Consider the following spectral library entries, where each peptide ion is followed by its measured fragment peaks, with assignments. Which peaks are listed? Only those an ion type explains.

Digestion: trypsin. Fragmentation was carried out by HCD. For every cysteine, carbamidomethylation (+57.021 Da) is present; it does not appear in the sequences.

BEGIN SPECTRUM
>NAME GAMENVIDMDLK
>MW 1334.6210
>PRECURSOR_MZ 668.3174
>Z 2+
│ m/e │ RA │ assignment │
│ 147.113 │ 0.26 │ y1 │
│ 186.123 │ 0.10 │ internal NV-CO │
│ 201.123 │ 0.08 │ internal ID-CO │
│ 214.118 │ 0.10 │ internal NV │
│ 226.082 │ 0.04 │ internal EN-H2O │
│ 229.118 │ 0.10 │ internal ID │
│ 233.095 │ 0.17 │ internal ME-CO │
│ 244.093 │ 0.13 │ internal EN │
│ 247.074 │ 0.04 │ internal DM │
│ 260.106 │ 0.23 │ b3 │
│ 260.196 │ 0.52 │ y2 │
│ 261.089 │ 0.34 │ internal ME │
│ 325.151 │ 0.09 │ internal ENV-H2O │
│ 327.202 │ 0.04 │ internal NVI │
│ 343.161 │ 0.08 │ internal ENV │
│ 362.101 │ 0.20 │ internal DMD │
│ 375.132 │ 0.17 │ internal MEN │
│ 375.223 │ 0.21 │ y3 │
│ 475.186 │ 0.25 │ internal IDMD │
│ 486.164 │ 0.11 │ b5-NH3 │
│ 506.264 │ 0.46 │ y4 │
│ 585.238 │ 0.11 │ b6-NH3 │
│ 602.259 │ 0.08 │ b6 │
│ 621.289 │ 0.65 │ y5 │
│ 734.375 │ 1.00 │ y6 │
│ 833.446 │ 0.32 │ y7 │
│ 930.464 │ 0.04 │ y8-NH3 │
│ 947.488 │ 0.61 │ y8 │
│ 1058.525 │ 0.11 │ y9-H2O │
│ 1076.523 │ 0.32 │ y9 │
│ 1207.567 │ 0.05 │ y10 │
END SPECTRUM
ID confidence: firm, 99%

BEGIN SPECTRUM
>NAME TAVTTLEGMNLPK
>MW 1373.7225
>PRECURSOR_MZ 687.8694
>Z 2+
│ m/e │ RA │ assignment │
│ 145.097 │ 0.52 │ a2 │
│ 147.113 │ 0.15 │ y1 │
│ 173.092 │ 1.00 │ b2 │
│ 173.129 │ 0.05 │ internal VT-CO │
│ 183.113 │ 0.09 │ internal VT-H2O │
│ 183.150 │ 0.10 │ internal LP-CO │
│ 187.144 │ 0.11 │ internal TL-CO │
│ 197.129 │ 0.17 │ internal TL-H2O │
│ 201.123 │ 0.17 │ internal VT │
│ 211.144 │ 0.11 │ internal LP │
│ 215.139 │ 0.10 │ internal TL │
│ 226.155 │ 0.13 │ y2-H2O │
│ 227.139 │ 0.16 │ y2-NH3 │
│ 244.166 │ 0.72 │ y2 │
│ 254.150 │ 0.09 │ b3-H2O │
│ 272.160 │ 0.31 │ b3 │
│ 355.198 │ 0.10 │ b4-H2O │
│ 357.250 │ 0.12 │ y3 │
│ 373.209 │ 0.11 │ b4 │
│ 456.247 │ 0.13 │ b5-H2O │
│ 471.295 │ 0.12 │ y4 │
│ 659.355 │ 0.52 │ y6 │
│ 770.396 │ 0.05 │ y7-H2O │
│ 788.399 │ 0.55 │ y7 │
│ 901.471 │ 0.44 │ y8 │
│ 1002.527 │ 0.48 │ y9 │
│ 1086.546 │ 0.05 │ y10-NH3 │
│ 1103.577 │ 0.58 │ y10 │
│ 1202.644 │ 0.16 │ y11 │
END SPECTRUM
ID confidence: firm, 99%

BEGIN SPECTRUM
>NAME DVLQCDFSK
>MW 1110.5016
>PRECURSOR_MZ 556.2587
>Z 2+
│ m/e │ RA │ assignment │
│ 147.113 │ 0.23 │ y1 │
│ 187.107 │ 1.00 │ a2 │
│ 197.089 │ 0.03 │ b2-H2O │
│ 215.102 │ 0.38 │ b2 │
│ 234.144 │ 0.07 │ y2 │
│ 341.218 │ 0.60 │ internal VLQ │
│ 381.214 │ 0.14 │ y3 │
│ 404.125 │ 0.04 │ internal QCD │
│ 423.133 │ 0.05 │ internal CDF │
│ 496.239 │ 0.16 │ y4 │
│ 656.270 │ 0.42 │ y5 │
│ 766.318 │ 0.07 │ y6-H2O │
│ 767.300 │ 0.29 │ y6-NH3 │
│ 784.331 │ 0.21 │ y6 │
│ 897.409 │ 0.44 │ y7 │
END SPECTRUM
ID confidence: firm, 99%